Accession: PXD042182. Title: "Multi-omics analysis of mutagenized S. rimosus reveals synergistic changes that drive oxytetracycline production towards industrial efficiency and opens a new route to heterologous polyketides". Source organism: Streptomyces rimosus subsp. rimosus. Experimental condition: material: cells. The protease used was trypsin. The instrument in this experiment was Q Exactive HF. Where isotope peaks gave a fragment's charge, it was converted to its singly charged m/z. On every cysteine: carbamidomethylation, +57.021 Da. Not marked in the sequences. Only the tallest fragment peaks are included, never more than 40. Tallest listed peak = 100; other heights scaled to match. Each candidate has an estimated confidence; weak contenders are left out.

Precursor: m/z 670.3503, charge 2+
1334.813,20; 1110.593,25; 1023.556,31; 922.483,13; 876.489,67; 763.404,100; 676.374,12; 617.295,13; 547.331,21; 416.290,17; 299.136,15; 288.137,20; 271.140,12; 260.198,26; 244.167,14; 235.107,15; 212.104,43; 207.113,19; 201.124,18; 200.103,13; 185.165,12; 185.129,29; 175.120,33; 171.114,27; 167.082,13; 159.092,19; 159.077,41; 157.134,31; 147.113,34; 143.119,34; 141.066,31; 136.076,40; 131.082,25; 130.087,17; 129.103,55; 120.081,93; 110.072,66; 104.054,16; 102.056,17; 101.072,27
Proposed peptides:
1) GTASFISEMGVLK (prob. 99%)
PTMs: none
Chemical formula: C59H98N14O19S
Monoisotopic mass: 1338.6853 Da
Precursor mass error: +0.5 ppm
Share of listed intensity explained: 65%
Bonds covered: 10 of 12
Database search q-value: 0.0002
Source protein: 5'-deoxynucleotidase (yfbR, A0ABY3ZF04)
Residues: 8-20
Observed mass: 1338.686 Da
Residues whose order the peaks leave open: G1-T2, G10-V11
What each peak is: 763.404 = y7 | 120.081 = immonium F | 876.489 = y8 | 129.103 = y1-18 | 212.104 = b3-18 | 159.077 = b2 | 147.113 = y1 | 141.066 = b2-18 | 1023.556 = y9 | 260.198 = y2 | 1110.593 = y10 | 131.082 = a2 | 547.331 = y5 | 288.137 = int(MGV) | 207.113 = int(SF-28) | 201.124 = int(IS) | 416.290 = y4 | 130.087 = y1-17 | 102.056 = immonium E | 104.054 = immonium M | 235.107 = int(SF) | 299.136 = b4-18 | 676.374 = y6